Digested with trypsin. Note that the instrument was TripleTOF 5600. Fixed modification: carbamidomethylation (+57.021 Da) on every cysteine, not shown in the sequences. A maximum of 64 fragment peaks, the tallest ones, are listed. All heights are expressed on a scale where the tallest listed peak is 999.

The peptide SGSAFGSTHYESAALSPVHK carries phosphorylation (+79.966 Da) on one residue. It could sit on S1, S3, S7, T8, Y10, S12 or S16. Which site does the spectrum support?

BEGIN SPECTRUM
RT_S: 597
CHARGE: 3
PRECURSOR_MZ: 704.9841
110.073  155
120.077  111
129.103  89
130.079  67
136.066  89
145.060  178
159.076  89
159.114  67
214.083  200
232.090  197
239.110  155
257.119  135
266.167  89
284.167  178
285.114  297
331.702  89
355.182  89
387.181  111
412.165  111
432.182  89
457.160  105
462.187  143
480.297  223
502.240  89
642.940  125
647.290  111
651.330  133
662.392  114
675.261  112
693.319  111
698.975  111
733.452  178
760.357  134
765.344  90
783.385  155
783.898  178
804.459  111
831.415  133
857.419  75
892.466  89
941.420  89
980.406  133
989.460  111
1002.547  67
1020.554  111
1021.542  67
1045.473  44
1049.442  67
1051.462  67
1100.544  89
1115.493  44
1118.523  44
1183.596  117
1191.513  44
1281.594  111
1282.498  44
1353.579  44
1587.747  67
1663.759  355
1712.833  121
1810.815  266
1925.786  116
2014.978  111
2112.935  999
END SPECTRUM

S16 accounts for y5 at 647.290, y7 at 831.415 and b14 at 1353.579, which S12 cannot do. ion(s): y5 at 647.290, y7 at 831.415 and y10 at 1118.523 | fits: S16 | does not fit: Y10. S16 fits y5 at 647.290, y7 at 831.415 and y11 at 1281.594; the alternative, T8, fails to. The modified residue is S16: SGSAFGSTHYESAALS[+79.9663]PVHK.

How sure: secure, 99%
Ions assigned:
ion	m/z
prec	2112.935
y15	1663.759
b4-H2O	285.114
y16	1810.815
y4	480.297
b3-H2O	214.083
b3	232.090
b2	145.060
y2	284.167
immonium H	110.073
y15-H3PO4²⁺	783.385
y13²⁺	760.357
y7	831.415
y16-H3PO4	1712.833
y11-H3PO4	1183.596
y6-H3PO4	662.392
y5	647.290
prec-H2O³⁺	698.975
y8-H3PO4	804.459
y10-H3PO4	1020.554
y11	1281.594
y6-H3PO4²⁺	331.702
y1-H2O	129.103
int. SA	159.076
b5-H2O	432.182
y17²⁺	941.420
y10	1118.523
b14	1353.579